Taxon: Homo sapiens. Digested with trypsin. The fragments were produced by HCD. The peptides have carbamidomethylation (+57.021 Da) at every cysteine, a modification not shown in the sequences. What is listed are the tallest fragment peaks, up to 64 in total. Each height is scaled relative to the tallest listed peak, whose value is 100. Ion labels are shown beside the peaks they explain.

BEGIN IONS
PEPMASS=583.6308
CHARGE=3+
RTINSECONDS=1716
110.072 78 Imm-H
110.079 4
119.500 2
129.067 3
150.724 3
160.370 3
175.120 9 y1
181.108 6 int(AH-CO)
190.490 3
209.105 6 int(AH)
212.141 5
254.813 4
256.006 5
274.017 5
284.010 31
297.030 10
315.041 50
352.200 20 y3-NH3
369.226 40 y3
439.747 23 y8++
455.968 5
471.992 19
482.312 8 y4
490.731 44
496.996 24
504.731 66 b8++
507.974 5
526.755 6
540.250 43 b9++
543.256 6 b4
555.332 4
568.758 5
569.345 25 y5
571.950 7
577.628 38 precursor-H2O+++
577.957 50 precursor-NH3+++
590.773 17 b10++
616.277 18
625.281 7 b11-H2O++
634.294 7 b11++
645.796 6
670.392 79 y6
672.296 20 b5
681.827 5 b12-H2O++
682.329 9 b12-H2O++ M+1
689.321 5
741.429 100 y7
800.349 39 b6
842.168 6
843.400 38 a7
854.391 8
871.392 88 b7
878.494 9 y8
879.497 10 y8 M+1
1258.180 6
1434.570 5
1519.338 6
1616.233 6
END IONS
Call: RQEEEQAHATSLPPR
Match probability: 99%
Modified residues: none
Elemental formula: C72H117N25O26
Backbone bonds with an ion: 10 of 14
Species: Homo sapiens